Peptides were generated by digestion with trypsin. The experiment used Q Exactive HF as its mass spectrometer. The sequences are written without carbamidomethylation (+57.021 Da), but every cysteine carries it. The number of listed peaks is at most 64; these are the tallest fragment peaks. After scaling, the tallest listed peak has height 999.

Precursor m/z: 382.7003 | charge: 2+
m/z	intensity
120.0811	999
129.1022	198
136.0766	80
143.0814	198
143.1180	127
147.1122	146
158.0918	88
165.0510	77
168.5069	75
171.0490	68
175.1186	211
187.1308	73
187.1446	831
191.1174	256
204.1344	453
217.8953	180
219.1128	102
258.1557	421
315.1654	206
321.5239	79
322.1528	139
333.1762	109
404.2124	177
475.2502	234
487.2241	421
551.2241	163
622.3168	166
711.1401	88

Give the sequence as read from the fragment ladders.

The neutral mass of the precursor (m/z 382.7003, 2+) is 763.386 Da.

From the C-terminus, the y series, with water plus one proton (19.018) as its origin:
y1 147.1122: +128.0944 = K
y2 204.1344: +57.0222 = G
y3 333.1762: +129.0418 = E
y4 404.2124: +71.0362 = A
y5 475.2502: +71.0378 = A
y6 622.3168: +147.0666 = F
From the last y ion to the intact peptide (MH+): 142.08 = maybe A + A

Result: [142.08]FAAEGK, incomplete where a mass is shown.

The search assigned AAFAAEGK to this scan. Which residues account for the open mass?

- AA: calculated 142.074, observed 142.08
Peptide mass: 763.386 Da (calculated).

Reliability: very strong
Explained peaks: 147.1122 (y1+), 204.1344 (y2+), 333.1762 (y3+), 404.2124 (y4+), 475.2502 (y5+), 622.3168 (y6+), 143.0814 (b2+), 129.1022 (y1-H2O+), 315.1654 (y3-H2O+), 191.1174 (int. AF-CO), 219.1128 (int. AF), 120.0811 (Imm-F)